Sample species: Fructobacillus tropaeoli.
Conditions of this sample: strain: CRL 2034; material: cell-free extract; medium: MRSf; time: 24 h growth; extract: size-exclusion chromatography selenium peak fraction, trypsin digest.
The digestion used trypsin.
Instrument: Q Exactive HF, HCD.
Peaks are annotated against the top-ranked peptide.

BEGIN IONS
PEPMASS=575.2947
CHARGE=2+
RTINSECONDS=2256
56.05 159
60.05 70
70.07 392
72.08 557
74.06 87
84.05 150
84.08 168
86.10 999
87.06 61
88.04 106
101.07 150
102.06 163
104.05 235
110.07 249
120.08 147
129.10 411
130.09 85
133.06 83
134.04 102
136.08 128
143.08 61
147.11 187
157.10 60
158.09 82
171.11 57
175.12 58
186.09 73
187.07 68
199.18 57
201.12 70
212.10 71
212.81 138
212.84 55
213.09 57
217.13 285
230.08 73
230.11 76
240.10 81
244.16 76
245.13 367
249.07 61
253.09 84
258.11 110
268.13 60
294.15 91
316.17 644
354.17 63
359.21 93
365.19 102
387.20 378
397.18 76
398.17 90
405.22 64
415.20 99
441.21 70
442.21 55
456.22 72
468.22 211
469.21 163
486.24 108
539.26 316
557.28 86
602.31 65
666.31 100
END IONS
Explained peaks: y1 = 147.11; y2 = 294.15; y3 = 365.19; y6 = 666.31; b2 = 258.11; y1-H2O = 129.10; y1-NH3 = 130.09; y6-CH4SO = 602.31; b2-H2O = 240.10; b3-NH3 = 354.17; a1 = 101.07; a2 = 230.11; Imm-S = 60.05; Imm-V = 72.08; Imm-E-H2O = 84.05; Imm-K-NH3 = 84.08; Imm-L/I = 86.10; Imm-D = 88.04; Imm-E = 102.06; Imm-M = 104.05
Possible sequences: {"QELIDSVAM(ox)K": "99%"}
Formula: C48H84N12O18S
Monoisotopic mass: 1148.5747 Da
Share of listed intensity explained: 40%
Bonds covered: 5 of 9
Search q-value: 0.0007
Taxon: Fructobacillus tropaeoli